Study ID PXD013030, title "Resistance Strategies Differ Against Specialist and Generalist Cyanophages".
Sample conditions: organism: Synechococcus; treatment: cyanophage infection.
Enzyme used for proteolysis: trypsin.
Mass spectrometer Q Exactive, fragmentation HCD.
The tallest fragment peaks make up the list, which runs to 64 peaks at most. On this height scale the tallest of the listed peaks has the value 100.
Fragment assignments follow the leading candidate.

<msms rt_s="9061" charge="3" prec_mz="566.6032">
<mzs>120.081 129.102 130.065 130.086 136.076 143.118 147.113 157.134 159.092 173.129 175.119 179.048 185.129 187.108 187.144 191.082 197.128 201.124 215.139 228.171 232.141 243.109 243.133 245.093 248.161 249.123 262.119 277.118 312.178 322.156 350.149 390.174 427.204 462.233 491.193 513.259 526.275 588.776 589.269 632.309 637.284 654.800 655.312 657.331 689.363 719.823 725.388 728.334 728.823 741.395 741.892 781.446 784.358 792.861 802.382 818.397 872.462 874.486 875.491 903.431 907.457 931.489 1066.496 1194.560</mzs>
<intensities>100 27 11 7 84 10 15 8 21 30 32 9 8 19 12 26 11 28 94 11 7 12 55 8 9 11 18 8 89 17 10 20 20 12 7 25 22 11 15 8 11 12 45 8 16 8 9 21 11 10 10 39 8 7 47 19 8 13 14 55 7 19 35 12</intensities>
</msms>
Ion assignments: y1 +R 175.12 | y2 +H 312.18 | y3 +D 427.20 | y4 +V 526.28 | y5 +E 655.31 | y6 +F 802.38 | y7 +T 903.43 | y8 +Y 1066.50 | y9 +Q 1194.56 | y10(2+) +N 654.80 | y11(2+) +F 728.33 | y12(2+) +E 792.86 | b2 +LE 243.13 | b5 +FNQ 632.31 | y9-H2O(2+) 588.78 | y9-NH3(2+) 589.27 | y11-NH3(2+) 719.82 | a2 215.14 | int. NQ 243.11 | int. TF 249.12 | int. FN 262.12 | int. EF 277.12 | int. FNQ 390.17 | imm. F 120.08 | imm. Y 136.08
Candidate peptides:
1. LEFNQYTFEVDHR [99%]
Formula: C77H108N20O24
Explained intensity: 60%